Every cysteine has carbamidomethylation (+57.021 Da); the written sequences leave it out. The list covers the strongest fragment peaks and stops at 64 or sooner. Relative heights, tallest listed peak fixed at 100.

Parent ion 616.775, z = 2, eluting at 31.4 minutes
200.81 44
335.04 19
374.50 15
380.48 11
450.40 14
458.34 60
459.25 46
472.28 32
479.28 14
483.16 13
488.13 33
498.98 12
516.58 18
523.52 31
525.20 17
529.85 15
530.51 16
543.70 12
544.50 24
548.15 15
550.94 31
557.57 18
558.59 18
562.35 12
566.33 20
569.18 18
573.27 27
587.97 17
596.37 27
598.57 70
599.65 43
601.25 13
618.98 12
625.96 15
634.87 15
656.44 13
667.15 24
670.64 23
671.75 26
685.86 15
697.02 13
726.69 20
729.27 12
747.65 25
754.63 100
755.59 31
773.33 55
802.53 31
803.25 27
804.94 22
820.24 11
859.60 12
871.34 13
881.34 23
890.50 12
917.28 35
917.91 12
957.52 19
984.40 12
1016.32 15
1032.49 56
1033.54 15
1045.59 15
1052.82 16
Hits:
* SLDYSANFCR - 0.99
PTMs: only the fixed ones; Molecular formula: C52H77N15O18S; Theoretical neutral mass: 1231.5292 Da; Explained intensity: 27%; Bond coverage: 7 of 9; Observed mass: 1231.535 Da; Stretches of unproven order: N7-F8, C9-R10
Assignments:
mz,ion
335.04,y(2)
596.37,y(4)
667.15,y(5)
754.63,y(6)
917.28,y(7)
1032.49,y(8)
573.27,y(9) 2+
479.28,b(4)
566.33,b(5)
548.15,b(5)-H2O
881.34,b(8)-NH3
755.59,y(6) isotope
1033.54,y(8) isotope

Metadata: Sample conditions: organism: Thraustochytrium sp; strain: ATCC 26185; material: cells; treatment: NaCl 0 g/L. Digestion was done with trypsin. Fragmentation mode: CID. Fragments were measured at unit resolution, so match them within 0.5 m/z.